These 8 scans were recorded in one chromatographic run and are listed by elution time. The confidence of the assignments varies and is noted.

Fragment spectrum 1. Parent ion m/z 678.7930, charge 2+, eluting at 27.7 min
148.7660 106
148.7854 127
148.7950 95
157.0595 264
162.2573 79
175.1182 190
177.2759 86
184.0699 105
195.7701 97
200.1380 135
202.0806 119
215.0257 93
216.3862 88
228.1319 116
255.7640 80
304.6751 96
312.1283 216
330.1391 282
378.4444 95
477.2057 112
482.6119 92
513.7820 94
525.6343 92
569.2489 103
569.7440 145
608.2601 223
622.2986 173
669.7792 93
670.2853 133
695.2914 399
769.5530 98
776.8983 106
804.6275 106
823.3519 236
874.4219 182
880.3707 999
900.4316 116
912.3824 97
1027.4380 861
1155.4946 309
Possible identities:
- [Carbamidomethyl]-GSQFGQSC[Carbamidomethyl]C[Carbamidomethyl]LR | 0.70
Neutral mass: 1355.571 Da
Identified fragments: y1 = 175.1182 | b2-H2O = 184.0699 | b2 = 202.0806 | b3-H2O = 312.1283 | b3 = 330.1391 | b4 = 477.2057 | y9-H2O(2+) = 569.2489 | y9-NH3(2+) = 569.7440 | y4 = 608.2601 | p-H2O(2+) = 669.7792 | p-H2O(2+) M+1 = 670.2853 | y5 = 695.2914 | y6 = 823.3519 | y7 = 880.3707 | y8 = 1027.4380 | y9 = 1155.4946

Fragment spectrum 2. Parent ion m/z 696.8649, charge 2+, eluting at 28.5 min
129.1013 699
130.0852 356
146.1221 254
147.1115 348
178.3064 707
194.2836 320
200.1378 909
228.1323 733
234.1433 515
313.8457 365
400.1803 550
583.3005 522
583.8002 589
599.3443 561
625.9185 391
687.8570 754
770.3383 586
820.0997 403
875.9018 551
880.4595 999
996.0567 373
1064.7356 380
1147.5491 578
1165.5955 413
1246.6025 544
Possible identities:
- NLDGISH[Carbamidomethyl]APNAVK | 0.70
Neutral mass: 1391.715 Da
Identified fragments: y1-H2O = 129.1013 | y1-NH3 = 130.0852 | y1 = 147.1115 | a2 = 200.1378 | b2 = 228.1323 | b4 = 400.1803 | y11(2+) = 583.3005 | y11(2+) M+1 = 583.8002 | y6 = 599.3443 | p-H2O(2+) = 687.8570 | y8 = 880.4595 | b11 = 1147.5491 | y11 = 1165.5955 | b12 = 1246.6025

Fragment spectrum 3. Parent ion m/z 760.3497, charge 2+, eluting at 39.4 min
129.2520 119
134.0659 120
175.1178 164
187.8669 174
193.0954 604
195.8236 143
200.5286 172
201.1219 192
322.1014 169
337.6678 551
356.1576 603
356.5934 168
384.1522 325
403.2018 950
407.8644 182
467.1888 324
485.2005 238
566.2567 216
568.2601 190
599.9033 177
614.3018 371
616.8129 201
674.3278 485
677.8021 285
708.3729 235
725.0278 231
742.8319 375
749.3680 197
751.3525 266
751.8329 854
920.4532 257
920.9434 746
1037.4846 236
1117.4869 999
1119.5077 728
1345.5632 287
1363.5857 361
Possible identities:
- [Carbamidomethyl]-YYTVFDRDNNR | 0.65
Neutral mass: 1518.685 Da
Identified fragments: y1 = 175.1178 | a1 = 193.0954 | TV internal = 201.1219 | y5(2+) = 337.6678 | a2 = 356.1576 | b2 = 384.1522 | y3 = 403.2018 | b3-H2O = 467.1888 | b3 = 485.2005 | b4-H2O = 566.2567 | y5 = 674.3278 | p-NH3(2+) = 751.8329 | b8 = 1117.4869 | y9-NH3 = 1119.5077 | b10 = 1345.5632

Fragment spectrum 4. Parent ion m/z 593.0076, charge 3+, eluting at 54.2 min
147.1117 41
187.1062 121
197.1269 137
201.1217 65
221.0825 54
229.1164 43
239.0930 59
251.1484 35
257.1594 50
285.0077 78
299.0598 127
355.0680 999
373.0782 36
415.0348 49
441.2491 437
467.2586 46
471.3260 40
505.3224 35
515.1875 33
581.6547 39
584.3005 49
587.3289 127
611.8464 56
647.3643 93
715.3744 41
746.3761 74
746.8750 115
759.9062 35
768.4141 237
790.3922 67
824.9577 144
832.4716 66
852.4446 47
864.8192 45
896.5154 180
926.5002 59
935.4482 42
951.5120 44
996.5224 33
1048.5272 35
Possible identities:
- KLNQALLDLH[Carbamidomethyl]ALGSAR | 0.35
Neutral mass: 1776.001 Da
Identified fragments: y8(2+) = 441.2491 | b4-NH3 = 467.2586 | p-NH3(3+) = 587.3289 | y11(2+) = 611.8464 | y12(2+) = 647.3643 | y14-NH3(2+) = 759.9062 | y7 = 768.4141 | y15(2+) = 824.9577 | b8 = 896.5154 | y9 = 996.5224

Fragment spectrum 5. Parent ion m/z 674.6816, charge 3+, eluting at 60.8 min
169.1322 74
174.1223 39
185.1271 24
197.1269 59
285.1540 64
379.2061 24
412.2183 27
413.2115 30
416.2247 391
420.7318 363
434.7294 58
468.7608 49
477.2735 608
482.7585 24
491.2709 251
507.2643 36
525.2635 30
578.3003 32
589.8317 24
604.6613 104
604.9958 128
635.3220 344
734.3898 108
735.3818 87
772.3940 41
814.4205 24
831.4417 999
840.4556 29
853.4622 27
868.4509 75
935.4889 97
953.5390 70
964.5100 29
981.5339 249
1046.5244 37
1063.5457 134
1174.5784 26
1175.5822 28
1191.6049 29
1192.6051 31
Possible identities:
- DHLLSVSLSGYINYLD[Carbamidomethyl]R | 0.20
- GMQIRYNVSQLEEWLR | 0.10
- [Carbamidomethyl]-DHLLSVSLSGYINYLDR | 0.10
Neutral mass: 2021.023 Da
Identified fragments, taking the likeliest candidate: y7(2+) = 507.2643 | b7-H2O = 734.3898 | y13(2+) = 772.3940

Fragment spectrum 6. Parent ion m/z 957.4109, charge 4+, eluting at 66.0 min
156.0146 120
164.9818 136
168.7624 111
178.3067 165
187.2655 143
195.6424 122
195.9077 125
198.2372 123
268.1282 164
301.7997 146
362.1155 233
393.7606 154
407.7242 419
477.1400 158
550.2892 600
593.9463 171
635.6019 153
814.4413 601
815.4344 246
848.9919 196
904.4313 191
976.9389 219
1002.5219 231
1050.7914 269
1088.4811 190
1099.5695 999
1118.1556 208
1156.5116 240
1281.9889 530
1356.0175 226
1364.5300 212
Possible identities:
- C[Pyro-carbamidomethyl]FADSLEQTNHEKDSESSNDDTSFPSTPEGIKDR | 0.40
Neutral mass: 3825.614 Da
Identified fragments: b3 = 362.1155 | y7(2+) = 407.7242 | b4 = 477.1400 | y10(2+) = 550.2892 | y7 = 814.4413 | y18(2+) = 976.9389 | y9 = 1002.5219 | y28(3+) = 1050.7914 | y29(3+) = 1088.4811 | y10 = 1099.5695 | b23-H2O(2+) = 1281.9889 | b24-NH3(2+) = 1356.0175 | b24(2+) = 1364.5300

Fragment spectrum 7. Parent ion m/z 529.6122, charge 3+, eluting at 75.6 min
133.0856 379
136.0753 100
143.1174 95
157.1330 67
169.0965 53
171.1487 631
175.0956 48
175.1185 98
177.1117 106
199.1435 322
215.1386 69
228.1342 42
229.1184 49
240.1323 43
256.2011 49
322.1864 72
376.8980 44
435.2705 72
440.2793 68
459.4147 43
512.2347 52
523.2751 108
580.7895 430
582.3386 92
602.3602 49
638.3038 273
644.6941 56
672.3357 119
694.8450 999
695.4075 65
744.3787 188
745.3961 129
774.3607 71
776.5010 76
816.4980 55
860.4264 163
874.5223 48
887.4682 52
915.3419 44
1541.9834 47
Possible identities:
- VVLDDK[Carbamidomethyl]DYFLFR | 0.70
Neutral mass: 1585.815 Da
Identified fragments: imm Y = 136.0753 | a2 = 171.1487 | y1 = 175.1185 | b2 = 199.1435 | LD internal = 229.1184 | y2 = 322.1864 | y3 = 435.2705 | y7(2+) = 523.2751 | y8(2+) = 580.7895 | y4 = 582.3386 | y9(2+) = 638.3038 | y10(2+) = 694.8450 | y11(2+) = 744.3787 | y5 = 745.3961 | y6 = 860.4264

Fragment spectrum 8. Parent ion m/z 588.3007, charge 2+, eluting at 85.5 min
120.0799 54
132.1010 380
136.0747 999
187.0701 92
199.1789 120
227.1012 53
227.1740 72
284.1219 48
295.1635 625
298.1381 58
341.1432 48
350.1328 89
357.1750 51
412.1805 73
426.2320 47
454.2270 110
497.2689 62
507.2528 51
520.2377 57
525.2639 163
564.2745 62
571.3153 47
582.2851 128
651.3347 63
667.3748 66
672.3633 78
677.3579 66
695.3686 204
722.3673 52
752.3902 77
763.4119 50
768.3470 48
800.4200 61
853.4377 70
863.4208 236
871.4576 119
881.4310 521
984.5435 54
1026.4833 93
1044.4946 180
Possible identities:
- LGGPEAGLGEYL | 0.99
Backbone bonds with an ion: 7 of 11 | Neutral mass: 1174.587 Da | Termini: one end was not made by the enzyme
Identified fragments: y1 = 132.1010 | imm Y = 136.0747 | GE internal = 187.0701 | PE internal = 227.1012 | GPE internal = 284.1219 | y2 = 295.1635 | PEA internal = 298.1381 | GGPE internal = 341.1432 | GEY internal = 350.1328 | GLGE internal = 357.1750 | a5 = 426.2320 | b5 = 454.2270 | a6 = 497.2689 | b6-H2O = 507.2528 | b6 = 525.2639 | b7-H2O = 564.2745 | b7 = 582.2851 | y6 = 651.3347 | a8 = 667.3748 | b8-H2O = 677.3579 | b8 = 695.3686 | y7 = 722.3673 | b9 = 752.3902 | a10 = 853.4377 | b10-H2O = 863.4208 | b10 = 881.4310 | b11-H2O = 1026.4833 | b11 = 1044.4946

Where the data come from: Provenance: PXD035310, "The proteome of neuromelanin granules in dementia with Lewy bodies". Sample source (organism): Homo sapiens. Proteins were digested with trypsin. Acquisition details: instrument Orbitrap Fusion Lumos, fragmentation HCD.